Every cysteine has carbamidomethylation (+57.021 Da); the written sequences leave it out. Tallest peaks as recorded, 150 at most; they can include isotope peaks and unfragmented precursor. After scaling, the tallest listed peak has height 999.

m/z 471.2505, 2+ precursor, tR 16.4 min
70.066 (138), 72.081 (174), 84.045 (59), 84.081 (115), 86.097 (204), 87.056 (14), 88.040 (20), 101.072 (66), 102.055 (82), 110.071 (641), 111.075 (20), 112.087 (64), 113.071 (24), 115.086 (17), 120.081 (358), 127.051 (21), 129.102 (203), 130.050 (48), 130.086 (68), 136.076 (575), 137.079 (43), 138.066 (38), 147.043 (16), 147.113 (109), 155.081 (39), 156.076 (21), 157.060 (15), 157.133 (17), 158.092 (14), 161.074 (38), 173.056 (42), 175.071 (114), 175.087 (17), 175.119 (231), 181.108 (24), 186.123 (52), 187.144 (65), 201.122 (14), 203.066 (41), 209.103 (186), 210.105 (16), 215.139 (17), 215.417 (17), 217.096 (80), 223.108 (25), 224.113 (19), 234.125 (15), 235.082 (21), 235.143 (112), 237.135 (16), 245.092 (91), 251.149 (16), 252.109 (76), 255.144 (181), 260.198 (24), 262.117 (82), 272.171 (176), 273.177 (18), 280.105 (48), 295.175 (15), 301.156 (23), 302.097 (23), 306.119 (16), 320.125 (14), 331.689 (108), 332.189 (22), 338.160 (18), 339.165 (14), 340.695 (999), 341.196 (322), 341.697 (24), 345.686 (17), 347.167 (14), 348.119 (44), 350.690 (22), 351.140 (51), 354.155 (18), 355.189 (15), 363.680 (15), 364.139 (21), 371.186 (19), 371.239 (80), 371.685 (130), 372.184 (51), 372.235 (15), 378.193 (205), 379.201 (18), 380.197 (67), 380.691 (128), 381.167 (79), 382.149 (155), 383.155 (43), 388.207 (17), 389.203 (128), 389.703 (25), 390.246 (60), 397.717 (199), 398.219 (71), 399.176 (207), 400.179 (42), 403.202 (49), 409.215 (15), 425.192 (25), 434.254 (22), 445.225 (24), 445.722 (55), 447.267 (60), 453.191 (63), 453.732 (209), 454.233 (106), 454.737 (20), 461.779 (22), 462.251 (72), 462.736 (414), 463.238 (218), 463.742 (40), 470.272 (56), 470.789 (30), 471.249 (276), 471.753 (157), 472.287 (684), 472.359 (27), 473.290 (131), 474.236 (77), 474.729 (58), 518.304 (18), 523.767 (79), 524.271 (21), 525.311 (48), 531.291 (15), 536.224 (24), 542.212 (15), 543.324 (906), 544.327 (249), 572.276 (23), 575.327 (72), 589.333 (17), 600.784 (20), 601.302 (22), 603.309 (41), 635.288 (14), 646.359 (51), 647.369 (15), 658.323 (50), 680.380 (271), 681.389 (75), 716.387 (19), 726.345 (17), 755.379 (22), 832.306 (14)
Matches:
1) FNHATVPR | 99%
PTMs: none
Mass error: -1.5 ppm
Share of listed intensity explained: 57%
Backbone bonds with an ion: 6 of 7
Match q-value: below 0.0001
Neutral mass: 940.486 Da
Fragment assignments: 70.066 [immonium P] | 72.081 [immonium V] | 87.056 [immonium N] | 110.071 [immonium H] | 111.075 [immonium H isotope] | 112.087 [immonium R-NH3] | 120.081 [immonium F] | 158.092 [y_1-NH3] | 175.119 [y_1] | 181.108 [int. HA-CO] | 201.122 [int. TV] | 209.103 [int. HA] | 210.105 [int. HA isotope] | 224.113 [int. NH-CO] | 234.125 [a_2] | 245.092 [b_2-NH3] | 252.109 [int. NH] | 255.144 [y_2-NH3] | 262.117 [b_2] | 272.171 [y_2] | 273.177 [y_2 isotope] | 331.689 [y_6-H2O++] | 332.189 [y_6-H2O++ isotope] | 340.695 [y_6++] | 341.196 [y_6++ isotope] | 341.697 [y_6++ 2nd isotope] | 371.239 [y_3] | 381.167 [b_3-H2O] | 382.149 [b_3-NH3] | 383.155 [b_3-NH3 isotope] | 389.203 [y_7-NH3++] | 389.703 [y_7-NH3++ isotope] | 397.717 [y_7++] | 398.219 [y_7++ isotope] | 399.176 [b_3] | 400.179 [b_3 isotope] | 409.215 [int. HATV] | 453.191 [b_4-NH3] | 462.736 [parent-NH3++] | 463.238 [parent-NH3++ isotope] | 463.742 [parent-NH3++ 2nd isotope] | 471.249 [parent++] | 471.753 [parent++ isotope] | 525.311 [y_5-H2O] | 543.324 [y_5] | 544.327 [y_5 isotope] | 680.380 [y_6] | 681.389 [y_6 isotope]

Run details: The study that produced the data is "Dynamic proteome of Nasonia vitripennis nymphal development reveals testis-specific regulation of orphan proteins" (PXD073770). Species of origin: Nasonia vitripennis. Proteins were subjected to digestion with trypsin. Instrument for these spectra: Q Exactive HF.